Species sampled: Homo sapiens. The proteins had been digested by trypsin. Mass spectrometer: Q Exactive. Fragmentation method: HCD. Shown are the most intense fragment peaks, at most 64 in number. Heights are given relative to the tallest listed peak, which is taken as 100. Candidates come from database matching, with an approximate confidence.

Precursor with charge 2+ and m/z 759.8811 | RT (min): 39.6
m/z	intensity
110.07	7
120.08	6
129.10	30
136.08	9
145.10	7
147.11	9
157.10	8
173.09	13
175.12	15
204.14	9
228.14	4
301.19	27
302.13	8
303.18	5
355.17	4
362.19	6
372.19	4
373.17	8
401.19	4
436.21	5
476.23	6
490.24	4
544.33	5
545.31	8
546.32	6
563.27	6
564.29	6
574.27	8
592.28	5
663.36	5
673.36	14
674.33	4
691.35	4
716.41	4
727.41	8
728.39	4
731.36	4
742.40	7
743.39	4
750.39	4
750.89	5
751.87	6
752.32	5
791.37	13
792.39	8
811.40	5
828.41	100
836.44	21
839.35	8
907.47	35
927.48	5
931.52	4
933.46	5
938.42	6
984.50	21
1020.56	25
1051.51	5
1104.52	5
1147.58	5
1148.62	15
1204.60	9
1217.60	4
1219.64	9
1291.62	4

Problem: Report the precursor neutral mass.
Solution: That works out to 1517.748 Da: (m/z − 1.00728) × 2.

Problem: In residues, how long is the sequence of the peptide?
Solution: It has 15 residues.

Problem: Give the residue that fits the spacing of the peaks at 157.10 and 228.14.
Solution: It works out to 71.04, which fits alanine (A) (residue mass 71.04).

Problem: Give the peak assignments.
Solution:
ion	m/z
y1	175.12
y3	476.23
y5	674.33
y6	731.36
y7	828.41
y8	927.48
y9	984.50
y10	1147.58
y11	1204.60
y12	1291.62
b2	157.10
b3	228.14
b5	372.19
b7	592.28
b8	691.35
b7-H2O	574.27
a2	129.10
a7	564.29
a8	663.36
precursor-H2O++	750.89
Imm-Y	136.08

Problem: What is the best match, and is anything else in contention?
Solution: VGASGYGVPGPTWDR
Probability: 99%
Close rivals: n/a

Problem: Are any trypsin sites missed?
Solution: It has none.

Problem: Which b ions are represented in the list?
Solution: b2, b3, b5, b7 and b8.

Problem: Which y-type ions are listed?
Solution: y1, y3, y5, y6, y7, y8, y9, y10, y11 and y12.